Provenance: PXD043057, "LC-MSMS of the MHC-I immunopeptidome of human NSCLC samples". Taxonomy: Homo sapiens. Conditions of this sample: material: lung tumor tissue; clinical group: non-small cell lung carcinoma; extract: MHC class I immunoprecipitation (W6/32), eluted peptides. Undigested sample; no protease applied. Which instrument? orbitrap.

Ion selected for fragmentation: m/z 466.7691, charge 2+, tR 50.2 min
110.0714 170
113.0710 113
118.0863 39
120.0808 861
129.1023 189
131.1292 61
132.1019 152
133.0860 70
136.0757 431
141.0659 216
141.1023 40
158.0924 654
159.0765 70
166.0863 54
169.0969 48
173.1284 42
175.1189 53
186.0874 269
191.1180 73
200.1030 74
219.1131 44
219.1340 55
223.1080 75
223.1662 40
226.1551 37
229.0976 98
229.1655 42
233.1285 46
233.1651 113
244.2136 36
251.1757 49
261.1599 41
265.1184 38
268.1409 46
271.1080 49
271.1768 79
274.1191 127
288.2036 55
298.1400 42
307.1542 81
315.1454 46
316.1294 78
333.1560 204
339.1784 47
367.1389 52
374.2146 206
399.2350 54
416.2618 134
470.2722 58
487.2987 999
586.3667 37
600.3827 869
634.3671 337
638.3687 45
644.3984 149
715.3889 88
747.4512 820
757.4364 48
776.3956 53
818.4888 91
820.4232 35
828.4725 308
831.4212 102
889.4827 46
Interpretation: NAFLAQRI [99%]
PTMs: none
Molecular formula: C42H69N13O11
Mass error: -0.3 ppm
Share of listed intensity explained: 59%
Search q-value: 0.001
Taxon: Homo sapiens
Peak identities: imm. F (120.0808); y1 (132.1019); a2 (158.0924); b2 (186.0874); AF-CO internal (191.1180); AQ internal (200.1030); AF internal (219.1131); FL-CO internal (233.1651); FL internal (261.1599); y2-NH3 (271.1768); y2 (288.2036); b3-H2O (315.1454); b3-NH3 (316.1294); b3 (333.1560); y3-NH3 (399.2350); y3 (416.2618); y4-NH3 (470.2722); y4 (487.2987); y5 (600.3827); y6 (747.4512); y7 (818.4888)